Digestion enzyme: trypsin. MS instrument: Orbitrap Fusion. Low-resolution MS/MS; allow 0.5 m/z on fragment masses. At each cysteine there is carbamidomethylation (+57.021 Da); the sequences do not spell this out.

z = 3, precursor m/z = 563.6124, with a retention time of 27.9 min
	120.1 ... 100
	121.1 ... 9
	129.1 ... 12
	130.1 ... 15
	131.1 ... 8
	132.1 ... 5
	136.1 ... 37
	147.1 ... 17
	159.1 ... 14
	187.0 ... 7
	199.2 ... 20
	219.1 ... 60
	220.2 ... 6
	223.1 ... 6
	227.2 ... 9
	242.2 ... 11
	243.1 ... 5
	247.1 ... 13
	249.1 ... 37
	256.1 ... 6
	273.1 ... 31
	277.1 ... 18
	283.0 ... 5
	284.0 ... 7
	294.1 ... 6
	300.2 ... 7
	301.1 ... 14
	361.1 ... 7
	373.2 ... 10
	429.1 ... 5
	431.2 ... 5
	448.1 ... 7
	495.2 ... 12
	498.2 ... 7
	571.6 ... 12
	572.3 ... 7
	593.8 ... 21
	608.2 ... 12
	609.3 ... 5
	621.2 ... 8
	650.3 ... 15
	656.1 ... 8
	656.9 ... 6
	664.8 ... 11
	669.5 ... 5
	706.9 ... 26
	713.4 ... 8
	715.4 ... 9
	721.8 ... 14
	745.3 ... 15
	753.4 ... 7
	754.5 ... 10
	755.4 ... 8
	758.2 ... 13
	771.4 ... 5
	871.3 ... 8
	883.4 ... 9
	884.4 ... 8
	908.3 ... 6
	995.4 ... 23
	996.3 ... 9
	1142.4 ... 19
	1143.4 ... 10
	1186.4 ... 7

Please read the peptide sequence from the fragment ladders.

Charge 3+ and m/z 563.6124 put the neutral mass of the precursor at 1687.815 Da.

With water plus a proton (19.018) as the starting point, the y ladder from the C-terminus reads:
y1 147.1: +128.1 = K/Q
y2 294.1: +147.0 = F
y4 495.2: +201.1 = a gap that could be N + S
y5 608.2: +113.0 = L/I
y6 745.3: +137.1 = H
y7 908.3: +163.0 = Y
y8 995.4: +87.1 = S
y9 1142.4: +147.0 = F
End of the y ladder to MH+: 546.4 = unidentified residues

The b ions, taken from the N-terminus, build up from a proton (1.007):
b2 247.1: +246.1 = a gap that could be D + M, or F + V, or M(+15.99) + V
b3 361.1: +114.0 = N

Given the precursor mass, the b ion at 361.1 and the y ion at 1142.4 break bonds that are 186.3 apart: W

Partial sequence: [246.1 Da]NWFSYHL[201.1 Da]F(K/Q). Read L as L or I.

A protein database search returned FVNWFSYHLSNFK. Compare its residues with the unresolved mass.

246.1 = FV (calculated 246.137)
201.1 = SN (calculated 201.075)
Whole peptide: calculated 1687.815 Da, measured 1687.815.

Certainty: 0.99
Labelled peaks:
120.1  F immonium
129.1  y(1)-H2O
130.1  y(1)-NH3
136.1  Y immonium
147.1  y(1)
159.1  W immonium
219.1  a(2)
247.1  b(2)
249.1  y(6) 3+
277.1  y(2)-NH3
294.1  y(2)
361.1  b(3)
373.2  y(6) 2+
495.2  y(4)
498.2  y(8) 2+
571.6  y(9) 2+
608.2  y(5)
609.3  y(5) iso1
664.8  y(10) 2+
721.8  y(11) 2+
745.3  y(6)
771.4  y(12) 2+
908.3  y(7)
995.4  y(8)
996.3  y(8) iso1
1142.4  y(9)
1143.4  y(9) iso1